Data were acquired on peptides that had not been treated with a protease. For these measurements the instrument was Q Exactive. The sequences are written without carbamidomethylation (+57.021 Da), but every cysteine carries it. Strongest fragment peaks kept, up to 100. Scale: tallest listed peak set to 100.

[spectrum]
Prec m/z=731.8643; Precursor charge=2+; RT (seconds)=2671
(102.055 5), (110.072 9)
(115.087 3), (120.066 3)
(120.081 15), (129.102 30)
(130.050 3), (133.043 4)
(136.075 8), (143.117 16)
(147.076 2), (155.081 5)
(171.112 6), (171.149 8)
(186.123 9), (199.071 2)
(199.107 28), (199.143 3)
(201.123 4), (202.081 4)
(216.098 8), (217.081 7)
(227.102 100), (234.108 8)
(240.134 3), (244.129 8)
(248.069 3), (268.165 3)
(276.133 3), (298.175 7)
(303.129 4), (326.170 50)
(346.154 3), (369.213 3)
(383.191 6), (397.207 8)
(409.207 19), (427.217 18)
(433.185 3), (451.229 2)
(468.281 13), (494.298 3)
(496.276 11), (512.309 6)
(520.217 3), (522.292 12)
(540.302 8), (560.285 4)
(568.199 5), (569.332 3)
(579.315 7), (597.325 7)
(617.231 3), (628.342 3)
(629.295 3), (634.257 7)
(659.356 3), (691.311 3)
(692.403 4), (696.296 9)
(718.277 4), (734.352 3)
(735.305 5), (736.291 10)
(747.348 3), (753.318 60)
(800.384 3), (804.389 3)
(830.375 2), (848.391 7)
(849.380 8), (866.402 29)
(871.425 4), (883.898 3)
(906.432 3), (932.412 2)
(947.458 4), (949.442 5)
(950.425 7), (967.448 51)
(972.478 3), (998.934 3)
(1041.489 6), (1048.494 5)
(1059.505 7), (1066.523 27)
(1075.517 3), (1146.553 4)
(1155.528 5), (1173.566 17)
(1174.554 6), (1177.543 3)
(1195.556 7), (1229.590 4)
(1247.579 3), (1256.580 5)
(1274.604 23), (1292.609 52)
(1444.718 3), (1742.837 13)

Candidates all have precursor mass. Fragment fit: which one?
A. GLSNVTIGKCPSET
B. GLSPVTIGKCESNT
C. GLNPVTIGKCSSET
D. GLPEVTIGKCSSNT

D
Per candidate, the matched b and y ions number 4 for A, 4 for B, 3 for C and 15 for D.

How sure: almost certain, 99%
Marked peaks:
- 102.055: y1-H2O
- 120.066: y1
- 133.043: imm. C(cam)
- 143.117: a2
- 171.112: b2
- 186.123: int. GK
- 199.107: int. PE-CO
- 201.123: int. VT
- 202.081: int. SN
- 216.098: y2-H2O
- 217.081: y2-NH3
- 227.102: int. PE
- 234.108: y2
- 248.069: int. CS
- 268.165: b3
- 303.129: y3-H2O
- 326.170: int. PEV
- 346.154: int. GKC
- 369.213: a4
- 397.207: b4
- 427.217: int. PEVT
- 433.185: int. GKCS
- 468.281: a5
- 496.276: b5
- 540.302: int. PEVTI
- 568.199: y5
- 569.332: a6
- 579.315: b6-H2O
- 597.325: b6
- 696.296: y6
- 735.305: y7-H2O
- 736.291: y7-NH3
- 753.318: y7
- 848.391: y8-H2O
- 849.380: y8-NH3
- 866.402: y8
- 949.442: y9-H2O
- 950.425: y9-NH3
- 967.448: y9
- 1066.523: y10
- 1177.543: y11-H2O
- 1195.556: y11
- 1274.604: y12-H2O
- 1292.609: y12